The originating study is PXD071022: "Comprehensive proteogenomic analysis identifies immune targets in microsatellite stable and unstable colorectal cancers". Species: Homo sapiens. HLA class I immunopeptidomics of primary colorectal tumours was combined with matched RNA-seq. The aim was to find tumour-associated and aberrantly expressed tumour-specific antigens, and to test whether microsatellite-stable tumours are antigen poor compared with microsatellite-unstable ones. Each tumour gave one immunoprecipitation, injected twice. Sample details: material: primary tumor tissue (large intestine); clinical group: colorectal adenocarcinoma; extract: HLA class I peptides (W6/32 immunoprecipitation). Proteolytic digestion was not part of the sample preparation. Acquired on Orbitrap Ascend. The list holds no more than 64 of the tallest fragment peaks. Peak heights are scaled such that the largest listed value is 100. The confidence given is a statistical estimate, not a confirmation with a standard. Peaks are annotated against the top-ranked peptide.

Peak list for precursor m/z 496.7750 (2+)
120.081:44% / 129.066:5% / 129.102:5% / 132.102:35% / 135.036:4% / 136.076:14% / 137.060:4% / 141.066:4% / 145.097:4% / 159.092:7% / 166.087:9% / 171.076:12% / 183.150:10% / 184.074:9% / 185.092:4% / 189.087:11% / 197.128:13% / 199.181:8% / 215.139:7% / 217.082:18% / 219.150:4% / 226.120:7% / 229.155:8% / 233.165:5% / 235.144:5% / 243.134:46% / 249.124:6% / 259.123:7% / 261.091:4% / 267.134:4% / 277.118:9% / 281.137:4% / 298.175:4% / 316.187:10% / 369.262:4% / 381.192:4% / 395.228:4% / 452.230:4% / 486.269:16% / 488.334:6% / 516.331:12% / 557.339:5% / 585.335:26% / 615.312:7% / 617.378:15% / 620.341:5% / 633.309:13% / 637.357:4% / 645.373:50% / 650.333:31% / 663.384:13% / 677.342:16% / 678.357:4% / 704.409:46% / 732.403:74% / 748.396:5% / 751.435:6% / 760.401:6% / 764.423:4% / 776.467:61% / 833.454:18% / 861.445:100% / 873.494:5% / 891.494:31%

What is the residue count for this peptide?
Residues: 8.

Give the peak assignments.
- 132.102: y1+
- 663.384: y5+
- 776.467: y6+
- 891.494: y7+
- 217.082: b2+
- 486.269: b4+
- 585.335: b5+
- 732.403: b6+
- 861.445: b7+
- 243.134: y2-H2O+
- 645.373: y5-H2O+
- 189.087: a2+
- 557.339: a5+
- 704.409: a6+
- 833.454: a7+
- 249.124: internal-FE-CO
- 277.118: internal-FE
- 369.262: internal-LRV
- 516.331: internal-LRVF
- 120.081: Imm-F

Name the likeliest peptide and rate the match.
TDLRVFEL
Certainty: 0.99

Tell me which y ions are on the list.
y1, y5, y6 and y7.